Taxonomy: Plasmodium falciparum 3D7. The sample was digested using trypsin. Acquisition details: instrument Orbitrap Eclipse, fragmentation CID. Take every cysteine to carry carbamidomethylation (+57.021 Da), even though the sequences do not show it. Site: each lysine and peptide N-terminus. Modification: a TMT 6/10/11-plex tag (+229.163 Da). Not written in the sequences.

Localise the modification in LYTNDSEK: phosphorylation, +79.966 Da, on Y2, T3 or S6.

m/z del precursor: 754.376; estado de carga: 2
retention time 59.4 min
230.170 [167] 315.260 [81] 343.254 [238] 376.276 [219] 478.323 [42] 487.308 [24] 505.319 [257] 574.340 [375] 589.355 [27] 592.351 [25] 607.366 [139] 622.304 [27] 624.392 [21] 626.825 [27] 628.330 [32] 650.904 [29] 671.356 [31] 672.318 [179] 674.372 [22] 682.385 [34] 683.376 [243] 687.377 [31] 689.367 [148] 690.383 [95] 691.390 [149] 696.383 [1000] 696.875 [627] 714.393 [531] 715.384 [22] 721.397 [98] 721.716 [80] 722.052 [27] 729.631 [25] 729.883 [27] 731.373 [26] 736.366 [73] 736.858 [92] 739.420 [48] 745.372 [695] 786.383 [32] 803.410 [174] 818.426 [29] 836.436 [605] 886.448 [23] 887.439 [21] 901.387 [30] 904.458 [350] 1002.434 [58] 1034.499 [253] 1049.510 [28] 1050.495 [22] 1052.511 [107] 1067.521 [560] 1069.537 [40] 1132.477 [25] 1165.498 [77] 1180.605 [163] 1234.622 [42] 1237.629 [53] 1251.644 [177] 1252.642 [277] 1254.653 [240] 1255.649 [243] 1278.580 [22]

The position is S6, as in LYTNDS(+79.97)EK. The assignment to S6 agrees with b3 at 607.366, y3 at 672.318 and b5 at 836.436, while the assignment to T3 does not. The modification must be on S6, not on Y2, to fit b3 at 607.366, y3 at 672.318 and b5 at 836.436.

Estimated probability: 0.99
Identified fragments: 745.37 precursor-H2O^2, 836.44 b5, 1067.52 y7-H3PO4, 574.34 y3-H3PO4, 904.46 y6-H3PO4, 505.32 y2, 1034.50 b7-H3PO4, 343.25 b1, 376.28 y1, 672.32 y3, 803.41 y5-H3PO4, 230.17 intact tag, 689.37 y4-H3PO4, 607.37 b3, 315.26 a1, 1165.50 y7, 1002.43 y6, 478.32 a2, 901.39 y5, 818.43 b5-H2O, 589.36 b3-H2O, 1132.48 b7, 487.31 y2-H2O